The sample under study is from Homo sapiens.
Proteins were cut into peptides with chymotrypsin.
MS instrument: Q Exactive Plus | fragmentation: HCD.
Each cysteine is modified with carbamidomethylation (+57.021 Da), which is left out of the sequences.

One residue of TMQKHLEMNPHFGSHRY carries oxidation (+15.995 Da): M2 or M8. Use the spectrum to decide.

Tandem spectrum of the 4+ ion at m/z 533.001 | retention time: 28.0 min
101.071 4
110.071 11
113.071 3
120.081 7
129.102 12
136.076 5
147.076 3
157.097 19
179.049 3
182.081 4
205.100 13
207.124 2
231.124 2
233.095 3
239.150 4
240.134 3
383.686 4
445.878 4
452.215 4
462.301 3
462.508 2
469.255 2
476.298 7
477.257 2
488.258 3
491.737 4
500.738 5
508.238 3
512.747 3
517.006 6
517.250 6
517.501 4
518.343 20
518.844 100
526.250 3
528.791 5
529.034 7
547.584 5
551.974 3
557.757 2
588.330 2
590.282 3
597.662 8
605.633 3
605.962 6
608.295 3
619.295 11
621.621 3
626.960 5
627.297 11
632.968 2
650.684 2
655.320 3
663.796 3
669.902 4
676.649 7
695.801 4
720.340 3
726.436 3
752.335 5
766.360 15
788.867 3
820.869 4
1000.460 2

The answer is M8, corresponding to TMQKHLEM(+15.99)NPHFGSHRY. When tested against y13(3+) at 547.584, y12(2+) at 752.335 and y13(2+) at 820.869, the placement at M8 holds and the placement at M2 does not.

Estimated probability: 99%
Assigned peaks: 182.081 is y1, 619.295 is y5, 766.360 is y6, 383.686 is y6(2+), 452.215 is y7(2+), 500.738 is y8(2+), 557.757 is y9(2+), 695.801 is y11(2+), 752.335 is y12(2+), 820.869 is y13(2+), 547.584 is y13(3+), 590.282 is y14(3+), 632.968 is y15(3+), 676.649 is y16(3+), 233.095 is b2, 508.238 is b8(2+), 491.737 is y8-H2O(2+), 720.340 is y12-CH4SO(2+), 788.867 is y13-CH4SO(2+), 608.295 is b5-H2O, 205.100 is a2, 101.071 is imm Q, 110.071 is imm H, 120.081 is imm F, 136.076 is imm Y